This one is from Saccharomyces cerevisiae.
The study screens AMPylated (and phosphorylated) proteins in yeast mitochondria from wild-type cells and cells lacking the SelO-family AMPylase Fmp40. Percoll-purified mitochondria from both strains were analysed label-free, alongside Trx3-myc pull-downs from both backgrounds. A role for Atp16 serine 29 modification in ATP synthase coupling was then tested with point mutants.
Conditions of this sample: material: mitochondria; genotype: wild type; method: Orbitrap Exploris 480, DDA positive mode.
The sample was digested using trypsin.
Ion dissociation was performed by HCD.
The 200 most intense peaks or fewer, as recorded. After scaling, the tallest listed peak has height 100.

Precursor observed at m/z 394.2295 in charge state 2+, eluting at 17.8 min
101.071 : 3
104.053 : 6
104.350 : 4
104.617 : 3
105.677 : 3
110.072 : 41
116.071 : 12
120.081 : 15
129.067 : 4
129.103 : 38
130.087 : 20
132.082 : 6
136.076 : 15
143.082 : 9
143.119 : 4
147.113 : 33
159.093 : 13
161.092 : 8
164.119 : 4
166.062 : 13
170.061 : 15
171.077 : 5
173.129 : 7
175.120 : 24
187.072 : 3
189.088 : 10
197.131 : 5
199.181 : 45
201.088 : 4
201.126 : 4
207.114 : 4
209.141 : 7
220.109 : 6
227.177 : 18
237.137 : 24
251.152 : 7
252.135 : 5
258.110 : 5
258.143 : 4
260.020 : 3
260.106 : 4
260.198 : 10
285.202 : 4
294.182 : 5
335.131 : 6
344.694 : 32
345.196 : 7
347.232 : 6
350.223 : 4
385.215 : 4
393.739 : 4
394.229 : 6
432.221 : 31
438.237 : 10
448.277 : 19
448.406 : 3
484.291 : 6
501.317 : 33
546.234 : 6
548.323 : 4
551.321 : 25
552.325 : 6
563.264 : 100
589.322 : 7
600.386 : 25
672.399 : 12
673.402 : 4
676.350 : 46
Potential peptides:
  VHLGSFK (0.98)
Mods: none
Elemental formula: C37H58N10O9
Monoisotopic mass: 786.4388 Da
Error: +7.1 ppm
Backbone bonds with an ion: 5 of 6
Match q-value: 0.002
Taxon: Saccharomyces cerevisiae
Measured neutral mass: 786.444 Da
Order taken from the database: G4-S5
Annotated peaks: 147.113 y(1), 294.182 y(2), 438.237 y(4), 551.321 y(5), 344.694 y(6)^2, 237.137 b(2), 350.223 b(3), 129.103 y(1)-H2O, 130.087 y(1)-NH3, 209.141 a(2), 394.229 parent^2, 110.072 immonium H, 120.081 immonium F, 345.196 y(6)^2+i, 552.325 y(5)+i